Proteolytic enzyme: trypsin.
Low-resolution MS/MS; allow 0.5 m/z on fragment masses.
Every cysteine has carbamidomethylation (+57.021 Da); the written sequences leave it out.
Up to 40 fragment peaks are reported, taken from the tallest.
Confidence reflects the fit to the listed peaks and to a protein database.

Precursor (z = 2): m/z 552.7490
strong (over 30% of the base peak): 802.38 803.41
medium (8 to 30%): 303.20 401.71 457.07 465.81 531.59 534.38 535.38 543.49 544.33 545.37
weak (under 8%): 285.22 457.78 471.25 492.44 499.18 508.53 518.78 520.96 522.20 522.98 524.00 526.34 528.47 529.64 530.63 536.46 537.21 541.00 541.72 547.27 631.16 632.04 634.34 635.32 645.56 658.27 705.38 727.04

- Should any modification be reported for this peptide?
  No, nothing to report.

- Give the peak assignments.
  547.27 = y4+ | 634.34 = y5+ +S | 705.38 = y6+ +A | 802.38 = y7+ +P | 401.71 = y7++ | 465.81 = y8++ +Q | 471.25 = b5+ | 303.20 = b3+ or y2+ | 635.32 = y5+ iso1 | 803.41 = y7+ iso1

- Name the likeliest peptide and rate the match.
  SSQPASDEQR
Match confidence: 99%